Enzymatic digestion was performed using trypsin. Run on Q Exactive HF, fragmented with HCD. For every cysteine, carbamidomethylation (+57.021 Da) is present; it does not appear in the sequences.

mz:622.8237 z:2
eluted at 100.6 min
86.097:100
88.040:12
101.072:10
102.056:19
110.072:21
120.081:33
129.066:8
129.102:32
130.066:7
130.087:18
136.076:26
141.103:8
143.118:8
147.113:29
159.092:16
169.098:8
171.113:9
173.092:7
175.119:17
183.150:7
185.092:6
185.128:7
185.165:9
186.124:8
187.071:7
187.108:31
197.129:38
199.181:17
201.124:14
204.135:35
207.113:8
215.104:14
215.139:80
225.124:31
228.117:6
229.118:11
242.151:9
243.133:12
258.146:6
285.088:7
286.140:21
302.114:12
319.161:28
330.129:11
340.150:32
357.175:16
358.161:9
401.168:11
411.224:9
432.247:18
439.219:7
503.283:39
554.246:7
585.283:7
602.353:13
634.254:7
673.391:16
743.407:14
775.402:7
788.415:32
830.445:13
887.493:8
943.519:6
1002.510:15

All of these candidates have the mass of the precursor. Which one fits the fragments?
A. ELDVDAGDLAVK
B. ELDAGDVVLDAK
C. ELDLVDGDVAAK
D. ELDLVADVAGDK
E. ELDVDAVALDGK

Option E, ELDVDAVALDGK.

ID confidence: 0.99
Ion assignments: 86.10 = imm L/I; 88.04 = imm D; 102.06 = a1; 129.10 = y1-H2O; 130.09 = y1-NH3; 143.12 = internal AV-CO; 147.11 = y1; 171.11 = internal AV; 185.13 = internal AL; 186.12 = y2-H2O; 187.07 = internal DA; 187.11 = y2-NH3; 201.12 = internal LD-CO; 204.14 = y2; 215.10 = internal DV; 215.14 = a2; 225.12 = b2-H2O; 229.12 = internal LD; 242.15 = internal AVA; 243.13 = b2; 286.14 = internal VDA; 319.16 = y3; 330.13 = internal DVD; 340.15 = b3-H2O; 357.18 = internal DAVA; 358.16 = b3; 401.17 = internal DVDA; 432.25 = y4; 439.22 = b4-H2O; 503.28 = y5; 554.25 = b5-H2O; 602.35 = y6; 673.39 = y7; 788.42 = y8; 887.49 = y9; 1002.51 = y10